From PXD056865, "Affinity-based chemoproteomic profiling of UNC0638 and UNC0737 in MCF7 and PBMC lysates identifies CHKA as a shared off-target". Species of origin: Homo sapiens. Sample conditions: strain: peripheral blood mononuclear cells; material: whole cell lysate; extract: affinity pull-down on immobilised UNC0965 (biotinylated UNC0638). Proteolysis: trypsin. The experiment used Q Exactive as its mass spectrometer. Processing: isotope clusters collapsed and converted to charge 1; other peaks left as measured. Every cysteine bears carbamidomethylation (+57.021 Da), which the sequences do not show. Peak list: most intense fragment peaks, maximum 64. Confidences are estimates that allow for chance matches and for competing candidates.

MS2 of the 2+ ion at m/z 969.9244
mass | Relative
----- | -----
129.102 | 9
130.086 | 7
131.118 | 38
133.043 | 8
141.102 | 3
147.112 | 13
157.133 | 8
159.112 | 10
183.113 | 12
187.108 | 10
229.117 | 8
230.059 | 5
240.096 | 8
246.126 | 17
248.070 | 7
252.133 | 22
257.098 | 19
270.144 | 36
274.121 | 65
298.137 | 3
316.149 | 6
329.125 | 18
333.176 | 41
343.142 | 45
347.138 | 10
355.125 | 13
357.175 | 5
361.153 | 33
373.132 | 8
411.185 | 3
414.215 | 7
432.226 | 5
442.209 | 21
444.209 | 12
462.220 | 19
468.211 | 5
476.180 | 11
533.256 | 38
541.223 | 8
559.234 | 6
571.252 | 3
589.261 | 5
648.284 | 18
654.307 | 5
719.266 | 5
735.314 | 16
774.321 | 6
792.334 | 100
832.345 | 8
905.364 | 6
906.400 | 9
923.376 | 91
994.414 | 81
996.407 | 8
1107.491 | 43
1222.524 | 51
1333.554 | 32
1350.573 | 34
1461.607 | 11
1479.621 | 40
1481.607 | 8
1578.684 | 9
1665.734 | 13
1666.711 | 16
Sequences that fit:
* LCSVEQDLAMGSDAEGEK [near certain, 99%]
Precursor mass error: -0.2 ppm; Share of listed intensity explained: 81%; Cleavages seen: 15 of 17; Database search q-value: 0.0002; Precursor neutral mass: 1937.834 Da; Order not shown by the fragments: L1-C2, G16-E17
Peaks accounted for: y1-H2O (129.10), y1-NH3 (130.09), immonium C(cam) (133.04), y1 (147.11), SV-CO internal (159.11), SV internal (187.11), VE internal (229.12), CS-H2O internal (230.06), a2 (246.13), CS internal (248.07), b2 (274.12), y3-NH3 (316.15), CSV-H2O internal (329.13), y3 (333.18), b3-H2O (343.14), CSV internal (347.14), EQD-H2O internal (355.13), VEQ internal (357.18), b3 (361.15), EQD internal (373.13), b4-H2O (442.21), y4-H2O (444.21), y4 (462.22), CSVE internal (476.18), y5 (533.26), b5-H2O (571.25), b5 (589.26), y6 (648.28), y7 (735.31), y8-H2O (774.32), y8 (792.33), b7 (832.35), y9-H2O (905.36), y9 (923.38), y10 (994.41), y11 (1107.49), y12 (1222.52), y13-NH3 (1333.55), y13 (1350.57), y14-H2O (1461.61), y14 (1479.62), y15 (1578.68), y16 (1665.73)